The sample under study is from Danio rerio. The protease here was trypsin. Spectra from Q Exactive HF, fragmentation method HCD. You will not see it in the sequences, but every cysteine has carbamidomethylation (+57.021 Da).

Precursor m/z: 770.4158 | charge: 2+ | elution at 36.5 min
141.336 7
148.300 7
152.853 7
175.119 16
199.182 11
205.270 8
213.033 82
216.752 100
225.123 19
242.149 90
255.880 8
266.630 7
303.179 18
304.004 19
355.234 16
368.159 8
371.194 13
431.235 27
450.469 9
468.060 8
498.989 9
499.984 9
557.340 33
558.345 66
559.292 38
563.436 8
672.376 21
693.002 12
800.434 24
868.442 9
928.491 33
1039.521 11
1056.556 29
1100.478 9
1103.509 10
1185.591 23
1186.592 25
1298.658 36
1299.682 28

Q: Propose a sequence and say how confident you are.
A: LQLEQQQIQQQR
How sure: confident, 99%

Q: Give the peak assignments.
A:
mz,ion
175.119,y1
225.123,b2-NH3
242.149,b2
303.179,y2
355.234,b3
431.235,y3
559.292,y4
672.376,y5
800.434,y6
868.442,b7
928.491,y7
1039.521,y8-NH3
1056.556,y8
1185.591,y9
1186.592,y9 isotope

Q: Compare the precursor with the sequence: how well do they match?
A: Theoretical m/z = 770.4155, thus error = +0.4 ppm.

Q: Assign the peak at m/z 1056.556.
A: Assignment for m/z 1056.556: y8, i.e. the last 8 residues (QQQIQQQR), charge 1+.